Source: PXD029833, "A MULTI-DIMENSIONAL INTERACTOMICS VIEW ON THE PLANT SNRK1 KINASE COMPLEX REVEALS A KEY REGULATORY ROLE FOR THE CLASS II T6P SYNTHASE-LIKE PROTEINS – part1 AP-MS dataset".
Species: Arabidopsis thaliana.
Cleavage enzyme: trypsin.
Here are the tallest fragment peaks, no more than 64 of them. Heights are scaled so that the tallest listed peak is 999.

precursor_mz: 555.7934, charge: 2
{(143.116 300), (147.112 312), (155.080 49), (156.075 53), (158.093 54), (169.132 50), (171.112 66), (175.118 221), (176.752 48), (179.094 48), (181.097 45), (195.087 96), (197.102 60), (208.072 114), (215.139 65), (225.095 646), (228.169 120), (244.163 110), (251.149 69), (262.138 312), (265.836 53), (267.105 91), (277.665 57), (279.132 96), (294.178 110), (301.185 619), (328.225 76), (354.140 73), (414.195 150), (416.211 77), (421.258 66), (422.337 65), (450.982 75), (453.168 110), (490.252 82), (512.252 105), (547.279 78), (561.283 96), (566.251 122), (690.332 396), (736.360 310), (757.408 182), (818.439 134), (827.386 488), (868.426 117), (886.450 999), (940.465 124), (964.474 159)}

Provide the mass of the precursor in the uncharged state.
M = (m/z − 1.00728) × 2 = 1109.572 Da.

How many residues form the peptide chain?
The peptide is 10 residues long.

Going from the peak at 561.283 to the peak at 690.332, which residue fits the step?
The gap comes to 129.049. The residue that fits is glutamate (E), residue mass 129.043.

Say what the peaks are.
  147.112 y1 +K
  262.138 y2 +D
  561.283 y5 +GEI
  690.332 y6 +E
  827.386 y7 +H
  414.195 y7(2+)
  940.465 y8 +L
  171.112 b2 +GI
  421.258 b4 +LH
  736.360 b7 +EGE
  964.474 b9 +ID
  143.116 a2
  547.279 precursor-17(2+)
  453.168 int. HEGE

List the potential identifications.
GILHEGEIDK 99%

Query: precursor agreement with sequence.
The calculated m/z equals 555.7931; accordingly, the error equals +0.5 ppm.

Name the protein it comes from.
At1g80930/F23A5_23 (At1g80930, Q9SAG7), residues 521 to 530; number of other genes with the same peptide: 2.

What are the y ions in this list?
y1, y2, y5, y6, y7 and y8.

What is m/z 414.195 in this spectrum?
mz=414.195; ion=y7(2+); description=the last 7 residues (HEGEIDK), charge 2+